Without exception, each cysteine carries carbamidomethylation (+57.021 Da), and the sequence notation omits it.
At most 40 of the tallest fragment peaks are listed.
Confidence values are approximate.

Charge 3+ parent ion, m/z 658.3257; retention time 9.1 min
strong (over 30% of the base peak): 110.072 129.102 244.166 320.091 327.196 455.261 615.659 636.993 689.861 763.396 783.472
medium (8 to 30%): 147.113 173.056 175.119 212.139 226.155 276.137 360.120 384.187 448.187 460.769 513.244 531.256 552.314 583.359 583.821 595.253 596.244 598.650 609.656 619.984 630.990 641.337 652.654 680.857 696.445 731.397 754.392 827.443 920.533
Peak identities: y1 +K at 147.11 | y2 +P at 244.17 | y4 +PN at 455.26 | y5 +K at 583.36 | y6 +L at 696.45 | y7 +S at 783.47 | y8 +H at 920.53 | y8²⁺ at 460.77 | y10²⁺ +M(ox)V at 583.82 | y11²⁺ +D at 641.34 | y12²⁺ +P at 689.86 | y13²⁺ +F at 763.40 | y14²⁺ +K at 827.44 | y16³⁺ +GM(ox) at 619.98 | b2 +DG at 173.06 | b3 +M(ox) at 320.09 | b4 +K at 448.19 | b5 +F at 595.25 | y1-H2O at 129.10 | y2-H2O at 226.16 | y12-H2O²⁺ at 680.86 | y13-CH4SO²⁺ at 731.40 | y13-H2O²⁺ at 754.39 | b4-CH4SO at 384.19 | b5-CH4SO at 531.26 | precursor-CH4SO³⁺ at 636.99 | precursor-NH3³⁺ at 652.65 | internal M(ox)K at 276.14 | internal PDM(ox) at 360.12 | imm H at 110.07
Candidate: DGM(ox)KFPDM(ox)VHSLKPNPK
Estimated probability: 0.99
Other contenders: n/a
Molecular formula: C86H137N23O26S2; Intensity explained: 82%; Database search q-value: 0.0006; Protein: Catalase (LOC100826491, I1HA44); Measured neutral mass: 1971.955 Da; Order not fixed by the main ion series: M8-V9, P14-N15

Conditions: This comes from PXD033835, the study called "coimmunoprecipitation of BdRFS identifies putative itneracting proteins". The sample was taken from Brachypodium distachyon. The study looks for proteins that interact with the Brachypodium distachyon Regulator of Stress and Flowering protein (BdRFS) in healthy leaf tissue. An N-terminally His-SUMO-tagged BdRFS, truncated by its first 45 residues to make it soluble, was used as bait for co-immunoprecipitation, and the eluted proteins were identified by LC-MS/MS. The sample: material: leaf; health: healthy; extract: co-immunoprecipitation eluate, in-gel trypsin digest. Proteolytic enzyme: trypsin. MS2 spectra: HCD, acquired on Q Exactive HF.